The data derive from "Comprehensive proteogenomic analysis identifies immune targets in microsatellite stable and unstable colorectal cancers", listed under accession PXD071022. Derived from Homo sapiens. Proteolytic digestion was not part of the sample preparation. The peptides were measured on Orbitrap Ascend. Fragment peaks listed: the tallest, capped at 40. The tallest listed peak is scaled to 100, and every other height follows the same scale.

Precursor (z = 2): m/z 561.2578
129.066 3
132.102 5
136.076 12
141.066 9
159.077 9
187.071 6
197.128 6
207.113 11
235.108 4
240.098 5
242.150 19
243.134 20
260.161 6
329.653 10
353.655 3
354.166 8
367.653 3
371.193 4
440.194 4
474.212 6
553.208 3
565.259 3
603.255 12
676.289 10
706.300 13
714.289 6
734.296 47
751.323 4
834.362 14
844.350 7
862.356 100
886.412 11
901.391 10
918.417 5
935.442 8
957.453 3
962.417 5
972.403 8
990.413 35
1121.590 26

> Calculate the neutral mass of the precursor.
Neutral mass = 2 × (m/z − 1.00728) = 1120.501 Da.

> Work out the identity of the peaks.
mz,ion
132.10,y1+
260.16,y2+
935.44,y7+
187.07,b2+
474.21,b4+
603.26,b5+
734.30,b6+
367.65,b6++
862.36,b7+
990.41,b8+
242.15,y2-H2O+
243.13,y2-NH3+
371.19,y3-NH3+
918.42,y7-NH3+
844.35,b7-H2O+
972.40,b8-H2O+
159.08,a2+
706.30,a6+
834.36,a7+
962.42,a8+

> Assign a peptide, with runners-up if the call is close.
GEMREMQQL (confidence 99%)